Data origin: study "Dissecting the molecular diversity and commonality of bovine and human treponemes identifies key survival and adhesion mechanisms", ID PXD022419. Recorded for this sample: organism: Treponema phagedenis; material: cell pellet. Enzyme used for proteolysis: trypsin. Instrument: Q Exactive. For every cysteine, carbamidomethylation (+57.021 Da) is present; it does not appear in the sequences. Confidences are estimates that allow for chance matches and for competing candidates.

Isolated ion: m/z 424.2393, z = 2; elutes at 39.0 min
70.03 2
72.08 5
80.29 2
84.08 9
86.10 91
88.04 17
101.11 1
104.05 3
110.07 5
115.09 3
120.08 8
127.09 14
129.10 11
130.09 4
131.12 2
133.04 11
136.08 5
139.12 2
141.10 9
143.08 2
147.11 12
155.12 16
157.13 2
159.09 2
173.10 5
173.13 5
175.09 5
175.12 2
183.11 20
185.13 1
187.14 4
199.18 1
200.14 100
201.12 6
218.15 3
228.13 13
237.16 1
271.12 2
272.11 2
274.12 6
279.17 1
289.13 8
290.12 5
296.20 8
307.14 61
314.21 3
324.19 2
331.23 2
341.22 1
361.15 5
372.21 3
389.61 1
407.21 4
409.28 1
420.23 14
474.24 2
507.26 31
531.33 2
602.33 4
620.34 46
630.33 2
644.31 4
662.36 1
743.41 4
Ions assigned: 147.11 (y1 +K), 307.14 (y2 +C), 420.23 (y3 +I), 507.26 (y4 +S), 620.34 (y5 +L), 228.13 (b2 +NI), 341.22 (b3 +L), 129.10 (y1-H2O), 130.09 (y1-NH3), 289.13 (y2-H2O), 290.12 (y2-NH3), 602.33 (y5-H2O), 324.19 (b3-NH3), 200.14 (a2), 173.13 (int LS-CO), 183.11 (int LS-H2O), 201.12 (int LS), 274.12 (int IC), 296.20 (int ILS-H2O), 314.21 (int ILS), 361.15 (int SIC), 474.24 (int LSIC), 84.08 (Imm-K-NH3), 86.10 (Imm-L/I), 101.11 (Imm-K), 133.04 (Imm-C(cam))
Possible identities:
- NILSICK - 0.98
Modified residues: only the fixed ones | Monoisotopic mass: 846.4633 Da | Mass error: +0.9 ppm | Explained intensity: 76% | Bond coverage: 5 of 6 | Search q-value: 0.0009 | Residues whose order the peaks leave open: N1-I2